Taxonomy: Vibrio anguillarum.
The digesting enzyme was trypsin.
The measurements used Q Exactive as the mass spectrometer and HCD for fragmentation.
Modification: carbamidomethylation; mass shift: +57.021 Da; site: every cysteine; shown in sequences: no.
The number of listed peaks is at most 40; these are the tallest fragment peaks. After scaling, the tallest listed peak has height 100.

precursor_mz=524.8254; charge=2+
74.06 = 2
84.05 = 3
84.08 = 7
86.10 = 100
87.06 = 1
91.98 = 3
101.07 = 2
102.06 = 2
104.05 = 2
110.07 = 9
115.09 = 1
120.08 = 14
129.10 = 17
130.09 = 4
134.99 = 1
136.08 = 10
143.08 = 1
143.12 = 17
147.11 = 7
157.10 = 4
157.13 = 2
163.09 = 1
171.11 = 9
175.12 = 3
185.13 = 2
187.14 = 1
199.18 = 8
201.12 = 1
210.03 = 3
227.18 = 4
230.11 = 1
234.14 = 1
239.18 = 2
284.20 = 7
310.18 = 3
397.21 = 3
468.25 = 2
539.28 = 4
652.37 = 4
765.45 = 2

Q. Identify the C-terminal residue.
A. K, that is, lysine.

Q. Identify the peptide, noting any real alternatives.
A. GLILIAASYK (99%)

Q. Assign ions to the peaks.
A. 86.10: Imm-L/I; 143.12: a2; 129.10: y1-H2O; 136.08: Imm-Y; 171.11: b2; 199.18: internal-LI-CO; 84.08: Imm-K-NH3; 284.20: b3; 147.11: y1; 227.18: internal-LI; 130.09: y1-NH3; 539.28: y5; 652.37: y6; 397.21: y3; 310.18: y2; 765.45: y7; 157.13: internal-IA-CO; 185.13: internal-IA; 468.25: y4; 143.08: internal-AA; 115.09: internal-AA-CO; 230.11: internal-AAS

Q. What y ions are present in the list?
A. y1, y2, y3, y4, y5, y6 and y7.

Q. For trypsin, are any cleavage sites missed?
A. It has none.